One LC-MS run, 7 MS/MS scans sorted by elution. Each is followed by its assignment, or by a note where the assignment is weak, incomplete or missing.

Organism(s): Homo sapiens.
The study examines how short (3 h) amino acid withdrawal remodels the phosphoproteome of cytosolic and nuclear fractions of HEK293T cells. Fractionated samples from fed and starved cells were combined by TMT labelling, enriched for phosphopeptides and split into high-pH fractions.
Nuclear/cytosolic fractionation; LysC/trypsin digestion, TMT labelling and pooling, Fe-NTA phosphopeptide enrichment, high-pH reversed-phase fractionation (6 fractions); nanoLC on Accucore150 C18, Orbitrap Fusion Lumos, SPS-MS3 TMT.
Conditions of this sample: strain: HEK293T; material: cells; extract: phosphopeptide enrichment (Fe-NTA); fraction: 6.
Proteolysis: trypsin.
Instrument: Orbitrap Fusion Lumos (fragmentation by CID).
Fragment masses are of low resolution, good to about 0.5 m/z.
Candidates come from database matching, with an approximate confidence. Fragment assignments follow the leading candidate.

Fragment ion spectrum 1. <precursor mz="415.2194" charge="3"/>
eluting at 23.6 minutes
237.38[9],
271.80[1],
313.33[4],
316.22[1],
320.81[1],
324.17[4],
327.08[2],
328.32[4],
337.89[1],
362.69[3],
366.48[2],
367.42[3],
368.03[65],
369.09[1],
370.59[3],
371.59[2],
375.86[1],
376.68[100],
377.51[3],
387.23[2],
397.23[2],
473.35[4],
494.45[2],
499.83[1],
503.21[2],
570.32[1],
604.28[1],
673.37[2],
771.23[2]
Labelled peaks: no assignments
Leading candidate: unidentified
Neutral mass: 1242.636 Da

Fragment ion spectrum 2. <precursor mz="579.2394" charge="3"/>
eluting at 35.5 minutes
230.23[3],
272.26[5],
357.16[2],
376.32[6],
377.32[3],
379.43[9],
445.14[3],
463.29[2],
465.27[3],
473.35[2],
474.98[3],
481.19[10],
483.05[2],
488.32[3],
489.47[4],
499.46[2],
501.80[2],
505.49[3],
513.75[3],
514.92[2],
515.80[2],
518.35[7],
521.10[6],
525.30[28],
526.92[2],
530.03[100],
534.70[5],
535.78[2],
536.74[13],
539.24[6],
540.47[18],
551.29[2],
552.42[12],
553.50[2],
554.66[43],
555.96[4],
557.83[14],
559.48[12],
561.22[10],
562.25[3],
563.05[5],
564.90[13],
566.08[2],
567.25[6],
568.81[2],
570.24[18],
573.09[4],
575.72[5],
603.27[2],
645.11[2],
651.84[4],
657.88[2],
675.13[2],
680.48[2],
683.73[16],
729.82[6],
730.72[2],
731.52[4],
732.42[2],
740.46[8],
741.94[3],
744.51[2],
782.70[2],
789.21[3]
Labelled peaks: no assignments
Leading candidate: no confident match
Neutral mass: 1734.696 Da

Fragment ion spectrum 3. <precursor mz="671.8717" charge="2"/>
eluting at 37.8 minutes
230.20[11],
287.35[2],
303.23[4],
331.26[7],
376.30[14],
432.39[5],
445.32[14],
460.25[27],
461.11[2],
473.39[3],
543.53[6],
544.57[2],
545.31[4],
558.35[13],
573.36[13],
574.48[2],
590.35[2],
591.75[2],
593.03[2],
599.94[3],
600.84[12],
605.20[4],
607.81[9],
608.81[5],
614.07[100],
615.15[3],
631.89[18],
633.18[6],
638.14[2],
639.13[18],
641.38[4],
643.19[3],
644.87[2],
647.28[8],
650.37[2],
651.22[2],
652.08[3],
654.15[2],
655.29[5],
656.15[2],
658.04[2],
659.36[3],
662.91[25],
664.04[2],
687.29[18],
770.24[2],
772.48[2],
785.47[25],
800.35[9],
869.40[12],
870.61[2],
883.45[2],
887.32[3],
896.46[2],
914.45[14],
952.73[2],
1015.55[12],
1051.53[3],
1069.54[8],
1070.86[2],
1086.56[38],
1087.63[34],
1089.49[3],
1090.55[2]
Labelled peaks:
| m/z | ion |
|---|---|
| 376.30 | y1 |
| 883.45 | y5 |
| 331.26 | b1 |
| 460.25 | b2 |
| 573.36 | b3 |
| 687.29 | b4 |
| 800.35 | b5 |
| 445.32 | y2-98 |
| 558.35 | y3-98 |
| 785.47 | y5-98 |
| 914.45 | y6-98 |
| 869.40 | b6-98 |
| 303.23 | a1 |
| 432.39 | a2 |
| 545.31 | a3 |
| 659.36 | a4 |
| 772.48 | a5 |
| 662.91 | precursor-18^2 |
| 461.11 | b2 isotope |
| 574.48 | b3 isotope |
Leading candidate: [+229.1629]-TELNLS[+79.9663]K[+229.1629]
Match probability: 90%
Runners-up: -
PTMs: a TMT 6/10/11-plex tag on the N-terminus, phosphorylation on S6 and a TMT 6/10/11-plex tag on K7 | Theoretical neutral mass: 1341.7311 Da | Precursor error: -1.7 ppm | Neutral mass: 1341.729 Da

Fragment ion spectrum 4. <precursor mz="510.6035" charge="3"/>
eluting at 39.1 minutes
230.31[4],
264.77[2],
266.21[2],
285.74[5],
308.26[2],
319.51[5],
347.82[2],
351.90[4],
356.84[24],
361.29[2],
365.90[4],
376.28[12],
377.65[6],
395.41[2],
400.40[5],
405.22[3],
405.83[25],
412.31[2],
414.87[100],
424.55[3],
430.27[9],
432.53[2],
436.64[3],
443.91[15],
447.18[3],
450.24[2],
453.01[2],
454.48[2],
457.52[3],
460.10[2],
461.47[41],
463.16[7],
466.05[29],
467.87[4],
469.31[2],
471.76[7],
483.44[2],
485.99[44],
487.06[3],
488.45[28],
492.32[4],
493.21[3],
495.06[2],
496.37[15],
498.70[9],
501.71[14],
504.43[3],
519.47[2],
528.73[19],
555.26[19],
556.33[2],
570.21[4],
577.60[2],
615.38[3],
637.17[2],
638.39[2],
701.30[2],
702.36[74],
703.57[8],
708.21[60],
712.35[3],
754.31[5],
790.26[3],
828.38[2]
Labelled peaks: no assignments
Leading candidate: unassigned
Neutral mass: 1528.789 Da

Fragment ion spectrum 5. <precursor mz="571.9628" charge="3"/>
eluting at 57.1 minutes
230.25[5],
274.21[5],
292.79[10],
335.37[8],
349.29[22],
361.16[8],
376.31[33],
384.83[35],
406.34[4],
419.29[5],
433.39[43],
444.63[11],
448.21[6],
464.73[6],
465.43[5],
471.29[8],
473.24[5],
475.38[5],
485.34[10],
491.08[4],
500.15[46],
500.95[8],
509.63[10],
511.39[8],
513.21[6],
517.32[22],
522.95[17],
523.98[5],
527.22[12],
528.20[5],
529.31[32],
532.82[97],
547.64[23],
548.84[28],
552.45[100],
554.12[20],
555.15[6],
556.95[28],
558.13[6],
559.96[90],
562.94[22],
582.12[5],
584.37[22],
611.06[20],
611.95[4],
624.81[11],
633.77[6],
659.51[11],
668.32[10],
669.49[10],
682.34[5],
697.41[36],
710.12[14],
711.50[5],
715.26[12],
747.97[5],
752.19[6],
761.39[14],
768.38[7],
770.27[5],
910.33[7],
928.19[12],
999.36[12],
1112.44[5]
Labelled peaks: no assignments
Leading candidate: unassigned
Neutral mass: 1712.867 Da

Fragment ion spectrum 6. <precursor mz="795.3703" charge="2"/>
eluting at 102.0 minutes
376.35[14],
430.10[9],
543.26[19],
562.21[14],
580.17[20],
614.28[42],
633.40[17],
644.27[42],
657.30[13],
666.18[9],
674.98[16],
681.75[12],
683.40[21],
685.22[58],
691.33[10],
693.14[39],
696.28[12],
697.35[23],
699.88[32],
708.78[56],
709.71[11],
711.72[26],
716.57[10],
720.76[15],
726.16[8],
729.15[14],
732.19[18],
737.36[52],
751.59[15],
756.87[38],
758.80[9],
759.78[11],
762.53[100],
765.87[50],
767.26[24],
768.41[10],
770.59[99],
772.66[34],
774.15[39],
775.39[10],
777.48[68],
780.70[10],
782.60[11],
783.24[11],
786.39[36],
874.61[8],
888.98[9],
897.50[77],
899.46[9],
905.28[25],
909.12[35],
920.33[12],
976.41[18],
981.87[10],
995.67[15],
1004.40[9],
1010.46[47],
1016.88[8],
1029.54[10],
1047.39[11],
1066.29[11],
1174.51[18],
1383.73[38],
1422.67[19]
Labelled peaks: no assignments
Leading candidate: unidentified
Neutral mass: 1588.726 Da

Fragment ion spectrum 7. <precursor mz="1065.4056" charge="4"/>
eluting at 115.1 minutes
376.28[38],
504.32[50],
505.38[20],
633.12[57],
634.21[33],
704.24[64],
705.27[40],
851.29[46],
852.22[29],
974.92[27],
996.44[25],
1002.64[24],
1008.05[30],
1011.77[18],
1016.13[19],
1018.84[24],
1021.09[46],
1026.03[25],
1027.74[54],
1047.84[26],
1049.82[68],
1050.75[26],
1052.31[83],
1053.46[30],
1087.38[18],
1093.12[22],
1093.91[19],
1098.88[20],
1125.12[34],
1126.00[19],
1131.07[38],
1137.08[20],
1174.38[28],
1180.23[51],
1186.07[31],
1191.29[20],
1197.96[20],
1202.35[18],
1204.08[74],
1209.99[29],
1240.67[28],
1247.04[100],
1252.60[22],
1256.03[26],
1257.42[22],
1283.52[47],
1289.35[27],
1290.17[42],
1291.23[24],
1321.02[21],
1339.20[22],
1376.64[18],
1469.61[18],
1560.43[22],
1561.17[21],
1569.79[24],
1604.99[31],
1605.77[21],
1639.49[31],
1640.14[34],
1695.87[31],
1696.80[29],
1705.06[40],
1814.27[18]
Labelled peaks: no assignments
Leading candidate: not identified
Neutral mass: 4257.593 Da